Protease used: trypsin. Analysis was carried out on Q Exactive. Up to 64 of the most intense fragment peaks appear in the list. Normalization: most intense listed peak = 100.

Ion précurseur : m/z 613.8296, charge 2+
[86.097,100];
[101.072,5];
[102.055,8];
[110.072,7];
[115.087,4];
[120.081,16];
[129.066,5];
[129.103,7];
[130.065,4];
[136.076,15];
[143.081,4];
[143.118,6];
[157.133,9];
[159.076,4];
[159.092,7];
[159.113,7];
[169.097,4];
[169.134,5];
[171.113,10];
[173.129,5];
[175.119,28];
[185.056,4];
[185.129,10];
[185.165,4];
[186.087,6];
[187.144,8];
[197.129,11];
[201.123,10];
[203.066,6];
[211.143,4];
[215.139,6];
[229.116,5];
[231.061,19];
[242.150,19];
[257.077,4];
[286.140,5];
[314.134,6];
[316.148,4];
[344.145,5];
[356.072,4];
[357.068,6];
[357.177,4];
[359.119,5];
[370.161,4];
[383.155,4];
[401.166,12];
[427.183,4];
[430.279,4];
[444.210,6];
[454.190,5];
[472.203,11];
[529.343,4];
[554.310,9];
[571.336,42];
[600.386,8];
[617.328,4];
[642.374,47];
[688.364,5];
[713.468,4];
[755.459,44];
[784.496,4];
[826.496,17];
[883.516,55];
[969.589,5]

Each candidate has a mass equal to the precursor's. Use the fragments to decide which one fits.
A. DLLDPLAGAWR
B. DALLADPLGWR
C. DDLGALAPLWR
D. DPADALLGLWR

Answer: C
Count the b and y ions that match: 2 for A, 1 for B, 10 for C and 1 for D.

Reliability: near certain, 99%
Peak identities:
m/z 175.119: y1+
m/z 571.336: y4+
m/z 642.374: y5+
m/z 755.459: y6+
m/z 826.496: y7+
m/z 883.516: y8+
m/z 231.061: b2+
m/z 344.145: b3+
m/z 401.166: b4+
m/z 472.203: b5+
m/z 554.310: y4-NH3+
m/z 383.155: b4-H2O+
m/z 454.190: b5-H2O+
m/z 203.066: a2+
m/z 316.148: a3+
m/z 444.210: a5+
m/z 101.072: internal GA-CO
m/z 129.066: internal GA
m/z 143.118: internal LG-CO
m/z 157.133: internal AL-CO
m/z 169.097: internal AP
m/z 171.113: internal LG
m/z 185.129: internal AL
m/z 201.123: internal DL-CO
m/z 211.143: internal PL
m/z 229.116: internal DL
m/z 286.140: internal DLG
m/z 357.177: internal DLGA
m/z 86.097: imm L/I
m/z 159.092: imm W
Apparently also in the isolation window: AAVVTGAGAGIGQAIAVALAR (3+), giving b2+ 143.081, b3+ 242.150, y4+ 430.279, y5+ 529.343, y6+ 600.386, y7+ 713.468, y10+ 969.589